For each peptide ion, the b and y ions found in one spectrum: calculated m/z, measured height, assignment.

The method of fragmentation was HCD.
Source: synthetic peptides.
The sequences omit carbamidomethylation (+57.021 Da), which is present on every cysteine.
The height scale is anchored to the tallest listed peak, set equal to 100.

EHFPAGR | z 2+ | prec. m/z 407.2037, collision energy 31
BEGIN PEAKS
- 175.119 7 [y(1)]
- 200.619 2 [y(4)^2]
- 232.140 3 [y(2)]
- 267.109 45 [b(2)]
- 303.178 5 [y(3)]
- 342.682 12 [y(6)^2]
- 400.230 100 [y(4)]
- 414.177 17 [b(3)]
- 547.299 71 [y(5)]
END PEAKS

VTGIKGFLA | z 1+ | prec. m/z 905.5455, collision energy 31
BEGIN PEAKS
- 201.123 21 [b(2)]
- 258.145 42 [b(3)]
- 371.229 53 [b(4)]
- 499.324 21 [b(5)]
- 535.324 100 [y(5)]
- 556.345 56 [b(6)]
- 648.408 10 [y(6)]
- 703.414 93 [b(7)]
- 705.429 29 [y(7)]
- 806.477 19 [y(8)]
- 816.498 60 [b(8)]
END PEAKS

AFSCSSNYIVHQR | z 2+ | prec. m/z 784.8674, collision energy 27
BEGIN PEAKS
- 175.119 7 [y(1)]
- 219.113 20 [b(2)]
- 303.178 26 [y(2)]
- 306.145 5 [b(3)]
- 440.236 77 [y(3)]
- 539.305 52 [y(4)]
- 632.299 25 [y(10)^2]
- 652.389 28 [y(5)]
- 675.815 100 [y(11)^2]
- 749.349 23 [y(12)^2]
- 815.452 24 [y(6)]
- 917.346 8 [b(8)]
- 929.495 21 [y(7)]
- 1016.527 33 [y(8)]
- 1103.559 51 [y(9)]
- 1263.590 18 [y(10)]
- 1266.557 15 [b(11)]
- 1350.622 32 [y(11)]
- 1394.616 4 [b(12)]
END PEAKS

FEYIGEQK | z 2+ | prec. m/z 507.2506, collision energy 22
BEGIN PEAKS
- 147.113 2 [y(1)]
- 275.171 4 [y(2)]
- 277.118 71 [b(2)]
- 369.195 5 [y(6)^2]
- 404.214 1 [y(3)]
- 440.182 20 [b(3)]
- 461.235 29 [y(4)]
- 553.266 4 [b(4)]
- 574.320 23 [y(5)]
- 737.383 100 [y(6)]
- 866.425 12 [y(7)]
END PEAKS

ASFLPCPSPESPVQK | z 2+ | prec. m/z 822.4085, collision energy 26
BEGIN PEAKS
- 147.113 2 [y(1)]
- 275.171 2 [y(2)]
- 306.145 36 [b(3)]
- 419.229 19 [b(4)]
- 471.293 7 [y(4)]
- 484.756 1 [y(9)^2]
- 516.282 1 [b(5)]
- 558.325 4 [y(5)]
- 564.771 4 [y(10)^2]
- 613.298 96 [y(11)^2]
- 669.840 17 [y(12)^2]
- 676.312 7 [b(6)]
- 743.374 2 [y(13)^2]
- 784.420 9 [y(7)]
- 860.397 1 [b(8)]
- 871.452 2 [y(8)]
- 968.505 44 [y(9)]
- 1128.535 7 [y(10)]
- 1173.525 2 [b(11)]
- 1225.588 100 [y(11)]
- 1338.672 2 [y(12)]
END PEAKS

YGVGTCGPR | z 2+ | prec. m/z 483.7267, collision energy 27
BEGIN PEAKS
- 221.092 46 [b(2)]
- 272.172 2 [y(2)]
- 295.639 2 [y(5)^2]
- 320.160 8 [b(3)]
- 324.150 1 [y(6)^2]
- 329.193 7 [y(3)]
- 373.684 15 [y(7)^2]
- 377.182 2 [b(4)]
- 402.195 2 [y(8)^2]
- 489.224 12 [y(4)]
- 590.271 14 [y(5)]
- 647.293 100 [y(6)]
- 746.361 23 [y(7)]
- 803.383 42 [y(8)]
END PEAKS

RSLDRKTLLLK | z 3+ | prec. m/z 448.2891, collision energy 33
BEGIN PEAKS
- 147.113 48 [y(1)]
- 187.144 2 [y(3)^2]
- 260.197 14 [y(2)]
- 314.680 5 [b(5)^2]
- 357.224 2 [b(3)]
- 373.281 1 [y(3)]
- 378.727 3 [b(6)^2]
- 429.251 9 [b(7)^2]
- 436.308 4 [y(7)^2]
- 472.251 18 [b(4)]
- 485.793 40 [b(8)^2]
- 542.335 100 [b(9)^2]
- 587.413 1 [y(5)]
- 593.880 1 [y(10)^2]
- 598.877 47 [b(10)^2]
- 628.353 3 [b(5)]
END PEAKS

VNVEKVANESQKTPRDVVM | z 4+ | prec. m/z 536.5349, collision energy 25
BEGIN PEAKS
- 150.058 48 [y(1)]
- 214.119 34 [b(2)]
- 249.127 3 [y(2)]
- 313.187 4 [b(3)]
- 473.263 1 [y(8)^2]
- 537.292 15 [y(9)^2]
- 567.970 6 [y(15)^3]
- 570.325 1 [b(5)]
- 580.808 5 [y(10)^2]
- 599.315 9 [b(16)^3]
- 610.984 18 [y(16)^3]
- 632.338 33 [b(17)^3]
- 644.007 96 [y(17)^3]
- 645.330 4 [y(11)^2]
- 663.854 1 [b(12)^2]
- 665.360 74 [b(18)^3]
- 669.393 2 [b(6)]
- 682.021 100 [y(18)^3]
- 702.351 6 [y(12)^2]
- 716.376 6 [y(6)]
- 737.870 5 [y(13)^2]
- 787.404 6 [y(14)^2]
- 817.424 2 [y(7)]
- 851.451 4 [y(15)^2]
- 915.973 2 [y(16)^2]
- 948.003 4 [b(17)^2]
END PEAKS

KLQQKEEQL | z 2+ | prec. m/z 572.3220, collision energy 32
BEGIN PEAKS
- 132.102 21 [y(1)]
- 242.186 44 [b(2)]
- 260.160 35 [y(2)]
- 370.245 49 [b(3)]
- 378.224 12 [b(6)^2]
- 442.745 40 [b(7)^2]
- 498.303 30 [b(4)]
- 506.775 67 [b(8)^2]
- 626.398 40 [b(5)]
- 646.341 37 [y(5)]
- 755.441 19 [b(6)]
- 774.399 42 [y(6)]
- 884.484 100 [b(7)]
- 902.458 67 [y(7)]
- 1012.542 12 [b(8)]
- 1015.542 53 [y(8)]
END PEAKS

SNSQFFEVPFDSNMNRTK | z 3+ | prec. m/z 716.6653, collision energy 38
BEGIN PEAKS
- 147.113 6 [y(1)]
- 202.082 58 [b(2)]
- 248.160 2 [y(2)]
- 289.114 27 [b(3)]
- 404.262 2 [y(3)]
- 483.227 3 [y(8)^2]
- 518.305 11 [y(4)]
- 556.761 4 [y(9)^2]
- 605.288 52 [y(10)^2]
- 649.345 6 [y(5)]
- 654.822 7 [y(11)^2]
- 763.388 11 [y(6)]
- 850.420 58 [y(7)]
- 965.447 34 [y(8)]
- 1112.515 24 [y(9)]
- 1209.568 100 [y(10)]
- 1308.636 8 [y(11)]
- 1437.679 3 [y(12)]
END PEAKS

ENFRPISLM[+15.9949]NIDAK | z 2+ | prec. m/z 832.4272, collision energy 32
BEGIN PEAKS
- 147.113 48 [y(1)]
- 218.150 100 [y(2)]
- 244.093 8 [b(2)]
- 333.177 48 [y(3)]
- 446.261 11 [y(4)]
- 479.261 9 [b(8)^2]
- 547.262 31 [b(4)]
- 552.779 11 [b(9)^2]
- 560.304 11 [y(5)]
- 609.800 3 [b(10)^2]
- 666.342 1 [b(11)^2]
- 707.339 1 [y(6)]
- 757.399 23 [b(6)]
- 759.375 4 [b(13)^2]
- 844.431 19 [b(7)]
- 907.455 7 [y(8)]
- 957.515 35 [b(8)]
- 1104.551 16 [b(9)]
- 1117.592 7 [y(10)]
- 1218.594 16 [b(10)]
- 1331.678 3 [b(11)]
- 1446.705 20 [b(12)]
- 1517.742 3 [b(13)]
END PEAKS

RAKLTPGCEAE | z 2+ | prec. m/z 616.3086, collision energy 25
BEGIN PEAKS
- 148.060 13 [y(1)]
- 219.098 8 [y(2)]
- 228.146 1 [b(2)]
- 348.140 2 [y(3)]
- 356.240 4 [b(3)]
- 442.742 9 [b(8)^2]
- 469.325 14 [b(4)]
- 507.263 63 [b(9)^2]
- 508.171 3 [y(4)]
- 542.782 100 [b(10)^2]
- 570.372 54 [b(5)]
- 662.245 57 [y(6)]
- 667.425 1 [b(6)]
- 724.446 5 [b(7)]
- 763.293 14 [y(7)]
- 876.377 1 [y(8)]
- 884.477 5 [b(8)]
- 1013.520 8 [b(9)]
- 1084.557 4 [b(10)]
END PEAKS